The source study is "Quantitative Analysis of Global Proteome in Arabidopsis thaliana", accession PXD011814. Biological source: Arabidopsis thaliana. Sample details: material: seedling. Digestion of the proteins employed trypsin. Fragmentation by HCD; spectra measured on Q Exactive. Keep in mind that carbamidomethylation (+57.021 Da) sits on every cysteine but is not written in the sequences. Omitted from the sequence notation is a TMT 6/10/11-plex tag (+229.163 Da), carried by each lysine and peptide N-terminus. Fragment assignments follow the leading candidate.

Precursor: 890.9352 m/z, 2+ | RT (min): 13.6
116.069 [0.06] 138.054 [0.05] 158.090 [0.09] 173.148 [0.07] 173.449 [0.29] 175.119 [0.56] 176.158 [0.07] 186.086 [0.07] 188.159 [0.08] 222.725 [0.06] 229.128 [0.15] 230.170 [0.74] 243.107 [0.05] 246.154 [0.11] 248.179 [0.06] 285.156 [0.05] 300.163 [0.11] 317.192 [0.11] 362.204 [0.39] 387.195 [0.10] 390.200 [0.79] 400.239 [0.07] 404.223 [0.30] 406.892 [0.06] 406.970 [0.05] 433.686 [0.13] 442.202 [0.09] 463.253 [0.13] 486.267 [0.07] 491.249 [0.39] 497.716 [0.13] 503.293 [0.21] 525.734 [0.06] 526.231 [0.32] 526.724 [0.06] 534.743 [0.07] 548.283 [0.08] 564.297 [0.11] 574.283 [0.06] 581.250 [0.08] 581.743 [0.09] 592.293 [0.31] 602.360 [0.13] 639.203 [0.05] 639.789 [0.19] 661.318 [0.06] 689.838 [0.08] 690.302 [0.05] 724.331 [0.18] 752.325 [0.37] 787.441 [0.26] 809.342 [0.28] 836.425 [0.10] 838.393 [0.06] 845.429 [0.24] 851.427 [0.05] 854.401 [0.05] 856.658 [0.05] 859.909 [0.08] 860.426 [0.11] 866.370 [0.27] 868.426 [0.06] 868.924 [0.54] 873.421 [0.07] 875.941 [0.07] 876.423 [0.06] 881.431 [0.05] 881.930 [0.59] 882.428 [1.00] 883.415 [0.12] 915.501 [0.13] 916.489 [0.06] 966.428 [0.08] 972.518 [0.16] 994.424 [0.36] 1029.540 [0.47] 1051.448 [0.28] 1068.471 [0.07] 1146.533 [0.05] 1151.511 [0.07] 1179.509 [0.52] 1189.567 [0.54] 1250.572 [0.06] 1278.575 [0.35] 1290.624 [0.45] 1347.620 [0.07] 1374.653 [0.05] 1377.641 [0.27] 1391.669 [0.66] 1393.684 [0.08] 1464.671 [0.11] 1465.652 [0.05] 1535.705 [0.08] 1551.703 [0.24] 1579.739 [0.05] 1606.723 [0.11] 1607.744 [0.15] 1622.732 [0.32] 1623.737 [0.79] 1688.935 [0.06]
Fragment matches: 175.119 y1+, 246.154 y2+, 317.192 y3+, 404.223 y4+, 503.293 y5+, 602.360 y6+, 787.441 y8+, 915.501 y9+, 972.518 y10+, 1029.540 y11+, 1189.567 y12+, 1290.624 y13+, 1391.669 y14+, 390.200 b1+, 491.249 b2+, 592.293 b3+, 752.325 b4+, 809.342 b5+, 866.370 b6+, 994.424 b7+, 1051.448 b8+, 1179.509 b9+, 1278.575 b10+, 1377.641 b11+, 1464.671 b12+, 1535.705 b13+, 158.090 y1-NH3+, 229.128 y2-NH3+, 300.163 y3-NH3+, 387.195 y4-NH3+, 486.267 y5-NH3+, 1374.653 y14-NH3+, 574.283 b3-H2O+, 362.204 a1+, 463.253 a2+, 564.297 a3+, 724.331 a4+, 966.428 a7+, 1151.511 a9+, 1250.572 a10+, 881.930 precursor-H2O++, 882.428 precursor-NH3++, 186.086 internal GQ, 243.107 internal GGQ, 285.156 internal GQV, 230.170 intact tag
What it could be:
- CTTCGGQGQVVSAAR, almost certain, 99%
Molecular formula: C67[13C]4H122N23[15N]O25S2
Error: -0.0 ppm
Explained intensity: 67%
Cleavages seen: 14 of 14
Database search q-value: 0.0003
Observed mass: 1779.856 Da
Residues the ladder does not order: none